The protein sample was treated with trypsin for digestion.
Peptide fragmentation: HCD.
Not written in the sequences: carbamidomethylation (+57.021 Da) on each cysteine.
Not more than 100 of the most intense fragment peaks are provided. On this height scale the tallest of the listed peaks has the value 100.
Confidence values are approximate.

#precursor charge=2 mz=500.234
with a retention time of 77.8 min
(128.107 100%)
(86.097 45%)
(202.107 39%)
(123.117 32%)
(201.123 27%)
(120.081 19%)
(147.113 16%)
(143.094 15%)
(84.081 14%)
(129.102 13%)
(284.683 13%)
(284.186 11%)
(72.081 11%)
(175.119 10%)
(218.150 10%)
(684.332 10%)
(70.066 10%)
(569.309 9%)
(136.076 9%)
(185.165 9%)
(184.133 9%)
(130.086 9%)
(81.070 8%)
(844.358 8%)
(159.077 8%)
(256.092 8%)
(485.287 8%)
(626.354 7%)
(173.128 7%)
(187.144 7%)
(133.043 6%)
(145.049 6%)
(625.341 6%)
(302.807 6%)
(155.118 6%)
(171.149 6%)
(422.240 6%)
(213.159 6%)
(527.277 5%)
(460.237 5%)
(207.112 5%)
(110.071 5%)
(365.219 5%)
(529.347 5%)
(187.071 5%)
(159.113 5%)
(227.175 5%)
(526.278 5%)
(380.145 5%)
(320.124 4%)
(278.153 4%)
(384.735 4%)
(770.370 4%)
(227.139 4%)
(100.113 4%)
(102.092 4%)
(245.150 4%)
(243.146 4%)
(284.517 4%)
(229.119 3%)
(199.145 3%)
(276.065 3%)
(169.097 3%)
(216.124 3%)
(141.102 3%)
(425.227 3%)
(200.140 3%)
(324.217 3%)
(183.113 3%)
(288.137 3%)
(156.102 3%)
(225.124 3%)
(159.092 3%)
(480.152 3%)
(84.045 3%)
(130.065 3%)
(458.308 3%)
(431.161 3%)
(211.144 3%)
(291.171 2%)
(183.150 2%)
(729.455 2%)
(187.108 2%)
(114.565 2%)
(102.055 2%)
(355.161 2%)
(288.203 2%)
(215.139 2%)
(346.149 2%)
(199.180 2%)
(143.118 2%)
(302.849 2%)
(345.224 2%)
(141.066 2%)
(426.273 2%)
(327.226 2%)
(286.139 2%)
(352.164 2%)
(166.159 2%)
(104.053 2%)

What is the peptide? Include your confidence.
[Acetyl]-ICDFGFAK
Posterior probability: 0.90

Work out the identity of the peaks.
{"y1 +K": 147.113, "y2 +A": 218.150, "y3 +F": 365.219, "y4 +G": 422.240, "y5 +F": 569.309, "y6 +D": 684.332, "y7 +C": 844.358, "b1 +[Acetyl]-I": 156.102, "b3 +CD": 431.161, "y1-H2O": 129.102, "y1-NH3": 130.086, "y2-H2O": 200.140, "y2-NH3": 201.123, "a1": 128.107, "a2": 288.137, "internal-DFG": 320.124, "internal-FGF": 352.164, "internal-CDFG": 480.152, "imm K-NH3": 84.081, "imm L/I": 86.097, "imm F": 120.081, "imm C(cam)": 133.043}

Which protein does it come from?
Ribosomal protein S6 kinase alpha-6 (Rps6ka6, Q7TPS0), residues 583 to 590 (other genes whose proteins hold it: 6).

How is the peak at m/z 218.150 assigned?
The ion y2 accounts for m/z 218.150: the last 2 residues (AK), charge 1+.

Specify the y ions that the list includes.
y1, y2, y3, y4, y5, y6 and y7.